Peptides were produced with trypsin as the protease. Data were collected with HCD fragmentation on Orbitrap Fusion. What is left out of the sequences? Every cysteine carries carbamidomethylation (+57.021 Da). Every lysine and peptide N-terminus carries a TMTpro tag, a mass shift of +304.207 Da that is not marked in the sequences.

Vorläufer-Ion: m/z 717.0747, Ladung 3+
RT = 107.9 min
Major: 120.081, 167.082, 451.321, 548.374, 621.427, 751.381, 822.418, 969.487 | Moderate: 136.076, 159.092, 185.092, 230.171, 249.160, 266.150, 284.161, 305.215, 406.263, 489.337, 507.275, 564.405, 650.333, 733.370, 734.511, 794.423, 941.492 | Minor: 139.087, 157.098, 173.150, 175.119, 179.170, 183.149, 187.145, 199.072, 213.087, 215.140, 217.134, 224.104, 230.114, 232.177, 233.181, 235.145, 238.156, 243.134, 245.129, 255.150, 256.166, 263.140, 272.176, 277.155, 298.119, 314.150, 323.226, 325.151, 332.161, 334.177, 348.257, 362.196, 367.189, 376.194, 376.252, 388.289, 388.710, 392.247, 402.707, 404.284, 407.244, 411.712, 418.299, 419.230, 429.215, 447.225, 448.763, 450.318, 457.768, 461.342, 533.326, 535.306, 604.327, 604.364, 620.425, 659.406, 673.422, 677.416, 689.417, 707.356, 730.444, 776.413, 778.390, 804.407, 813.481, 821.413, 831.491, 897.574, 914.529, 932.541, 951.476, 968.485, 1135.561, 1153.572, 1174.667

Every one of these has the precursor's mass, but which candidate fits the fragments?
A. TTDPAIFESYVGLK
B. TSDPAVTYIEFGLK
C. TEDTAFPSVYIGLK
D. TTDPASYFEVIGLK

Option C. Matched b and y ions per candidate: 4 for A, 5 for B, 12 for C and 5 for D.

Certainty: near certain
Fragment assignments: 120.081 = F immonium, 136.076 = Y immonium, 157.098 = internal PS-CO, 167.082 = internal PS-H2O, 185.092 = internal PS, 217.134 = internal FP-CO, 235.145 = internal VY-CO, 245.129 = internal FP, 249.160 = internal YI-CO, 263.140 = internal VY, 266.150 = internal PSV-H2O, 277.155 = internal YI, 284.161 = internal PSV, 305.215 = cleaved tag, 314.150 = internal FPS-H2O, 332.161 = internal FPS, 334.177 = internal YIG, 406.263 = b1, 447.225 = internal PSVY, 451.321 = y1, 535.306 = b2, 564.405 = y2, 621.427 = y3, 650.333 = b3, 733.370 = b4-H2O, 734.511 = y4, 751.381 = b4, 794.423 = a5, 804.407 = b5-H2O, 822.418 = b5, 897.574 = y5, 941.492 = a6, 951.476 = b6-H2O, 969.487 = b6, 1135.561 = b8-H2O, 1153.572 = b8